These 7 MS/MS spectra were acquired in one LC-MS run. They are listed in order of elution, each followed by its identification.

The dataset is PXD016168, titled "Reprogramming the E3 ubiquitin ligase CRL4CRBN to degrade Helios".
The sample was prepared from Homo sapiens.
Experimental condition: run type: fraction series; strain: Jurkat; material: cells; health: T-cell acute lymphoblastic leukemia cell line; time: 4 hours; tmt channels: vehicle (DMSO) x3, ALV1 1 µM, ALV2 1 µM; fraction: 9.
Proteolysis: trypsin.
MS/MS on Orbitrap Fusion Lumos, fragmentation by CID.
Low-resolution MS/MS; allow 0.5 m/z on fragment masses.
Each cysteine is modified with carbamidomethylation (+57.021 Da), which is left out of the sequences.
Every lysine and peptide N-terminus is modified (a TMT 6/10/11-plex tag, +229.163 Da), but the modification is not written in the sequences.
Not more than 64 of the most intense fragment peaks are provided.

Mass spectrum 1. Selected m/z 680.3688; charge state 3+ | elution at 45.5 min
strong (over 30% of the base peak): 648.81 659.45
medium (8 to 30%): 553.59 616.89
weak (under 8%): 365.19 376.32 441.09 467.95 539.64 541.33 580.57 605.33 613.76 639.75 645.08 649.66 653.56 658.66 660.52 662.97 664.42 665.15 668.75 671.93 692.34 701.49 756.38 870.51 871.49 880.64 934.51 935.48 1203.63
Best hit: RGPGVPSPQPDVTM(+15.99)LSR
Reliability: fairly high, 90%
Protein match: Biogenesis of lysosome-related organelles complex 1 subunit 1 (BLOC1S1, P78537)
Organism: Homo sapiens
Interpreted peaks:
659.45,b11²⁺
553.59,b9²⁺
605.33,y5-H2O
934.51,y8

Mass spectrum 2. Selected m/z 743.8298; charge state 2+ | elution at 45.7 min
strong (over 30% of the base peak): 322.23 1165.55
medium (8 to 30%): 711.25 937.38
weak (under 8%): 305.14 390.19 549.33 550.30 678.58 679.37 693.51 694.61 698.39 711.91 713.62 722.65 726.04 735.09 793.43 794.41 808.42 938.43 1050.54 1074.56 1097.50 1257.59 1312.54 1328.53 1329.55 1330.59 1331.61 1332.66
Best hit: CCEEELDFR
Reliability: high, 99%
Protein match: Beta-citrylglutamate synthase B (RIMKLB, Q9ULI2)
Organism: Homo sapiens
Interpreted peaks:
1165.55,b7
322.23,y2
937.38,b5 or y7
735.09,parent-H2O²⁺
1050.54,b6
305.14,y2-NH3
1312.54,b8
1097.50,y8
390.19,b1

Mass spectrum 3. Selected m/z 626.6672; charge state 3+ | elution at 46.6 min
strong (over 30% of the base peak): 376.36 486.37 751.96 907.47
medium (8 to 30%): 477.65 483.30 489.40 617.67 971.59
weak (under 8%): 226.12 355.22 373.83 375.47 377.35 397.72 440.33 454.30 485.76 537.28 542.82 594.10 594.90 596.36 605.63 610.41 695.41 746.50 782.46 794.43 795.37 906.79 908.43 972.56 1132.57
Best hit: CM(+15.99)QEIPQEQIK
Reliability: high, 99%
Protein match: Mixed lineage kinase domain-like protein (MLKL, Q8NB16)
Organism: Homo sapiens
Interpreted peaks:
486.37,y6²⁺
907.47,b5
751.96,b10²⁺
376.36,y1
971.59,y6
489.40,y2
477.65,y6-H2O²⁺ or y6-NH3²⁺
617.67,y3
908.43,b5 isotope
794.43,b4
454.30,b5²⁺
397.72,b4²⁺
695.41,b9²⁺
746.50,y4
972.56,y6 isotope
542.82,y7²⁺
1132.57,b7
537.28,b2
795.37,b4 isotope
377.35,y1 isotope

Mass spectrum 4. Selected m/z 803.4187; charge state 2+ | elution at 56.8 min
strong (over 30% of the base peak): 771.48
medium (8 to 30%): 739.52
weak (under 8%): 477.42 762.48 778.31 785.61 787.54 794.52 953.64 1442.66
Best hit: M(+15.99)M(+15.99)EIFSETK
Reliability: fairly high, 90%
Protein match: Meiotic nuclear division protein 1 homolog (MND1, Q9BWT6)
Organism: Homo sapiens
Interpreted peaks:
794.52,parent-H2O²⁺
477.42,y2
953.64,y6

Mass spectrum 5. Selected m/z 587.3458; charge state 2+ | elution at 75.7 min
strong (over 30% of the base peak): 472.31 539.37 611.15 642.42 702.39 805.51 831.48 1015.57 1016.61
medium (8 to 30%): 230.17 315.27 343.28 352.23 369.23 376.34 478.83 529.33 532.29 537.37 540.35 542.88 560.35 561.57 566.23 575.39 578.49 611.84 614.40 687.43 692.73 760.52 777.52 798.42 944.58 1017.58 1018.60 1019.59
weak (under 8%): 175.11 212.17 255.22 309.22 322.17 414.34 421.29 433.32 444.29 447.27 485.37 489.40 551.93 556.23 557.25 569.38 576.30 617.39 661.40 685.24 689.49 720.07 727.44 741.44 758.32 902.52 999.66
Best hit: IEGLYPPR
Reliability: high, 99%
Protein match: TBC1 domain family member 4 (TBC1D4, O60343)
Organism: Homo sapiens
Interpreted peaks:
805.51,b5
831.48,y7
702.39,y6
472.31,b2
642.42,b4
578.49,parent-H2O²⁺
343.28,b1
369.23,y3
614.40,a4
777.52,a5
315.27,a1
532.29,y4
529.33,b3
444.29,a2
255.22,y2-NH3
902.52,b6
999.66,b7
175.11,y1

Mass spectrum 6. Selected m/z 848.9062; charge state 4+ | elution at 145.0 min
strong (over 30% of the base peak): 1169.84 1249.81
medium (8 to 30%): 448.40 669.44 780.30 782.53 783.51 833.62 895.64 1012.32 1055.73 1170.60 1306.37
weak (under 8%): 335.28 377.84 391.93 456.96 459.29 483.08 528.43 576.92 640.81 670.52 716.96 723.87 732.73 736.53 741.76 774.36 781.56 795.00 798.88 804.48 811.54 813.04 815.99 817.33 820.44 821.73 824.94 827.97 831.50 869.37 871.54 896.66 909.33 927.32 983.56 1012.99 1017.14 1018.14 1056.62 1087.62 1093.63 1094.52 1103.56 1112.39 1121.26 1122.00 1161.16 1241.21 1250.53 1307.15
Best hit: SAAPLIICPMSGIDGFSGHVGNHGHSMETSP
Reliability: fairly high, 90%
Protein match: Zinc finger protein RFP (TRIM27, P14373)
Organism: Homo sapiens
Interpreted peaks:
1169.84,y23²⁺
1249.81,y24²⁺
782.53,b6
833.62,y24³⁺
780.30,y23³⁺
895.64,b7
669.44,b5
1055.73,b8 or y21²⁺
448.40,b7²⁺
1012.32,y20²⁺
783.51,b6 isotope
1306.37,y25²⁺
896.66,b7 isotope
670.52,b5 isotope
459.29,b3
983.56,y19²⁺

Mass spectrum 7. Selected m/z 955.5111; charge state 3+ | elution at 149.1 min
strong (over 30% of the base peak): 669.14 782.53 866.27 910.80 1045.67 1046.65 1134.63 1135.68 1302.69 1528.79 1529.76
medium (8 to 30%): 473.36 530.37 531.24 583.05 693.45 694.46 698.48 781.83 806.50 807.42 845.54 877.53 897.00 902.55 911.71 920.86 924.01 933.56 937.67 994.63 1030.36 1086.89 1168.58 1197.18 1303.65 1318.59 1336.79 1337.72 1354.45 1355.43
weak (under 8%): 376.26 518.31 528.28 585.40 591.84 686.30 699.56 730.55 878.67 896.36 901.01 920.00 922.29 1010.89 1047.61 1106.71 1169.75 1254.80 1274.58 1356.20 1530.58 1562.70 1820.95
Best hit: GAGLGLFCEPAPEPGHPAALYGPK
Reliability: high, 99%
Protein match: Zinc finger protein Gfi-1 (GFI1, Q99684)
Organism: Homo sapiens
Interpreted peaks:
1045.67,y8
910.80,b16²⁺
669.14,y11²⁺
1046.65,y8 isotope
866.27,y15²⁺
1529.76,b13 isotope
1302.69,b11
1134.63,b9
1528.79,b13
1303.65,b11 isotope
693.45,y4
1086.89,b20²⁺
1030.36,b19²⁺
1168.58,b21²⁺
530.37,y3
781.83,y13²⁺
473.36,y2
698.48,b6
1336.79,y11
845.54,b7
994.63,b18²⁺
806.50,y5
1337.72,y11 isotope
694.46,y4 isotope
877.53,y6
699.56,b6 isotope
528.28,b4
1106.71,a9
376.26,y1
591.84,y9²⁺
585.40,b5
1010.89,y17²⁺